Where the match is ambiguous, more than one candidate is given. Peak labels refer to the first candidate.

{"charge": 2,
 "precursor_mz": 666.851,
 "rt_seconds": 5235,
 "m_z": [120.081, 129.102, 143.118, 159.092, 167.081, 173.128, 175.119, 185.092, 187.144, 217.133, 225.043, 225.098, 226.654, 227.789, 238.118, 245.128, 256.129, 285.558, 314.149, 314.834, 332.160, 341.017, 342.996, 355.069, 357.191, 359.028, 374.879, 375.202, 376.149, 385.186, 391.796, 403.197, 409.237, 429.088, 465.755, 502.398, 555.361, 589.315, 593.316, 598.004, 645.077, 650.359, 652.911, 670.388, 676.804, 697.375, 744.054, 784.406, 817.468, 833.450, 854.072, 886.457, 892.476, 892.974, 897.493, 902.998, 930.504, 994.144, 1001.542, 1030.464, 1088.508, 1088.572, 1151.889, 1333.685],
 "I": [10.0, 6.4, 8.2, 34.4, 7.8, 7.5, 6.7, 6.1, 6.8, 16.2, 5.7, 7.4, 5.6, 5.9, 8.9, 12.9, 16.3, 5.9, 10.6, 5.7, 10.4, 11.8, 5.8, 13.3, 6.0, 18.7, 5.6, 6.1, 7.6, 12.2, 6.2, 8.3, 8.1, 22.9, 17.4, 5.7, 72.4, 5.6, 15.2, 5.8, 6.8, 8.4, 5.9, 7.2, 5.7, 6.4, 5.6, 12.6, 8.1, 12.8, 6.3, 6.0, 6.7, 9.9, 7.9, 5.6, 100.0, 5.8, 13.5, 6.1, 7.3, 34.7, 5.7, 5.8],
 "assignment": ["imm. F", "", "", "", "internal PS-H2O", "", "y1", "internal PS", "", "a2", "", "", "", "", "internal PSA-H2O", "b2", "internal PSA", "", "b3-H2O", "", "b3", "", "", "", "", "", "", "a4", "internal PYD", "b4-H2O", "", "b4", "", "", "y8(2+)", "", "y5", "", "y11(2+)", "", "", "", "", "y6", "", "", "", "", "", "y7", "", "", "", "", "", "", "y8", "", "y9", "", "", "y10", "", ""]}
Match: FPSAPYDPVALR, confident, 99%
Mods: none
Calculated mass: 1331.6874 Da
Intensity explained: 54%
Backbone bonds with an ion: 8 of 11
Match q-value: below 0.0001
Organism: Chlamydomonas reinhardtii

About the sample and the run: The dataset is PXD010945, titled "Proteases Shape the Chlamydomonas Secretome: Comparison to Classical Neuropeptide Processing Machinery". In terms of species, the sample is from Chlamydomonas reinhardtii. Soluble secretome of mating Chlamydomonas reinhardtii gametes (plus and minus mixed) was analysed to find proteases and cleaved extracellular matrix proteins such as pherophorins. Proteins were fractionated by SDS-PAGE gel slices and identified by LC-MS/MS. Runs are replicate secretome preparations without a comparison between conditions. Conditions of this sample: material: soluble secretome of mating gametes; extract: SDS-PAGE gel slice, tryptic digest. Proteolysis was carried out with trypsin. Acquisition was done on Orbitrap Fusion.